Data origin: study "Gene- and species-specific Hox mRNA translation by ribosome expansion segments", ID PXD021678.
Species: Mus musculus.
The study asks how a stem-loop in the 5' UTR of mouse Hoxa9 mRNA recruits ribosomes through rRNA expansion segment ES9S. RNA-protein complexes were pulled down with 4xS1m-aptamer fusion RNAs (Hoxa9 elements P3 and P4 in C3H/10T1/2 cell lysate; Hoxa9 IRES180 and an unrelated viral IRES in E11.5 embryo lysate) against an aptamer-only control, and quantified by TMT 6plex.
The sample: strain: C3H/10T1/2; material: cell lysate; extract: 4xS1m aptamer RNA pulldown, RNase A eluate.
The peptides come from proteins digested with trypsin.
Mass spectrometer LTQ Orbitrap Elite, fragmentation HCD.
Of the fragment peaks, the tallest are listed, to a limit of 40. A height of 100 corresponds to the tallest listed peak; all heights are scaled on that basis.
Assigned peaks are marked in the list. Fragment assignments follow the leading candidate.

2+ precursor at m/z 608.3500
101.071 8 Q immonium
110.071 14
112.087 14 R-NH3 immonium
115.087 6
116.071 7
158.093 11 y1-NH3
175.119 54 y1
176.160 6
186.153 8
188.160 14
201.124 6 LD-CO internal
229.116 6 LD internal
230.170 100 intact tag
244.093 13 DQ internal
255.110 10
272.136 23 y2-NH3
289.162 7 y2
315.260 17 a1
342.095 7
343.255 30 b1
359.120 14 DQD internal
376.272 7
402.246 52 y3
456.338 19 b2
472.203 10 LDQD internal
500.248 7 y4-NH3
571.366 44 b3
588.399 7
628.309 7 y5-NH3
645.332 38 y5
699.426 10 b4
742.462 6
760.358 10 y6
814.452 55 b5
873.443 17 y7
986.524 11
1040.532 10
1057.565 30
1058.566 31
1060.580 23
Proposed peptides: {"[TMT6plex]-LLDQDLNR": "99%"}
Theoretical neutral mass: 1214.6822 Da | Precursor error: +2.7 ppm | From protein: Processing of 1, ribonuclease P/MRP family, (S. cerevisiae) (Pop1, Q8K205) | Position in protein: 597-604